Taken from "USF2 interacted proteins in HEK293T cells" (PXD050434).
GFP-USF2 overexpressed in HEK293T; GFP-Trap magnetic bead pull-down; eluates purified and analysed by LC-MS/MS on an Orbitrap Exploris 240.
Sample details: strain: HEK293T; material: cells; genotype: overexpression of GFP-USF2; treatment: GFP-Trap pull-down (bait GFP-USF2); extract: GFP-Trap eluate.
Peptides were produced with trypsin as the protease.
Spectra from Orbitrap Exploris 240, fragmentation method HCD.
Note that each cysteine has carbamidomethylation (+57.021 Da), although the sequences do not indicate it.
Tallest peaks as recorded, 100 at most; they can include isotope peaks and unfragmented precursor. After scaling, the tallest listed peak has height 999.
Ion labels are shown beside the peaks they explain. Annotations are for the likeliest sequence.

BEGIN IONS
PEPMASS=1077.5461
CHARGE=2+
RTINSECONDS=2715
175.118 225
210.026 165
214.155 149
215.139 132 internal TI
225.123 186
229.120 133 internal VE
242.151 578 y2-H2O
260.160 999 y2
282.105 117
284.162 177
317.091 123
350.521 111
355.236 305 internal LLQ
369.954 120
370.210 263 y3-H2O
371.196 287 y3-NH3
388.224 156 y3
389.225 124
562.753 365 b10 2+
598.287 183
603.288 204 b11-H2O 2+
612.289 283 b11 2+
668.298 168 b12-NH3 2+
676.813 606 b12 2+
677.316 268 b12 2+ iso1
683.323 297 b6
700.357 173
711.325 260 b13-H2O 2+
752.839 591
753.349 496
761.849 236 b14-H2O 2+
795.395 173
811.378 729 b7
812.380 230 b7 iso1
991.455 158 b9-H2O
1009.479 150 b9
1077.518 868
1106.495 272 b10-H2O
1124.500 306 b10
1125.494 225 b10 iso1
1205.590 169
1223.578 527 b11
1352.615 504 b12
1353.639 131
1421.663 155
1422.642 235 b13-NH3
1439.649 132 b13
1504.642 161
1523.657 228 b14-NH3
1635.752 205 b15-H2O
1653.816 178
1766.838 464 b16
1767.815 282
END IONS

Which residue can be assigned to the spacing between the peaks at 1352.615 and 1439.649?
The peaks are 87.034 apart, matching serine (S) with residue mass 87.032.

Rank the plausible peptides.
ETIMAHQPTDVESTLLQLQ (very high, 99%)

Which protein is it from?
Cytospin-A (SPECC1L, Q69YQ0), residues 229 to 247.